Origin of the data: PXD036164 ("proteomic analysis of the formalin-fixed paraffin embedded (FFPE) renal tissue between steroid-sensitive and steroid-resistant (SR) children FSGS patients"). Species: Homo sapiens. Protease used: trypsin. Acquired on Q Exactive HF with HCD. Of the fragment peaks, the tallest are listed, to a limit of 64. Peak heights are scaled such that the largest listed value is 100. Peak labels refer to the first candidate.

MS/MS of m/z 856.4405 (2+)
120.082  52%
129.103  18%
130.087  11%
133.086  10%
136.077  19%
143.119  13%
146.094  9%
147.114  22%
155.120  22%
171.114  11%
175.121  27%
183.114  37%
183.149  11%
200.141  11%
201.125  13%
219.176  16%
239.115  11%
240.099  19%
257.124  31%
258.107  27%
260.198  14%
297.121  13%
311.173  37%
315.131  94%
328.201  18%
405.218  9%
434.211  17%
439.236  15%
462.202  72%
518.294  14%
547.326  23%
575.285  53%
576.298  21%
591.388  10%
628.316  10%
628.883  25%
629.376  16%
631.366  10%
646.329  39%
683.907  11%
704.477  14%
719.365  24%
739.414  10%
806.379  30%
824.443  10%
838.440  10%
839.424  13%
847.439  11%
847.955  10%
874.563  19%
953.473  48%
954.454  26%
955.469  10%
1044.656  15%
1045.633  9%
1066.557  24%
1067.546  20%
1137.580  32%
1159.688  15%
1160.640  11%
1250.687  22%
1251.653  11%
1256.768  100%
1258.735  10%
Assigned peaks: immonium F at 120.082, y_1-H2O at 129.103, y_1-NH3 at 130.087, y_1 at 147.114, b_2-H2O at 240.099, b_2 at 258.107, y_2 at 260.198, b_3-H2O at 297.121, b_3 at 315.131, LFSG internal at 405.218, b_4 at 462.202, b_5 at 575.285, b_6-H2O at 628.316, b_6 at 646.329, y_7 at 719.365, y_8 at 806.379, precursor-H2O++ at 847.439, y_9 at 953.473, y_10 at 1066.557, y_11 at 1137.580, y_12 at 1250.687
Best hit: [+27.9949]-TQGFLALFSGDTGEIK (fairly high)
Modifications: formylation on the N-terminus; Precursor error: +11.7 ppm; Intensity explained: 45%; Bonds covered: 10 of 15; Source protein: RuvB-like 2 (RUVBL2, Q9Y230)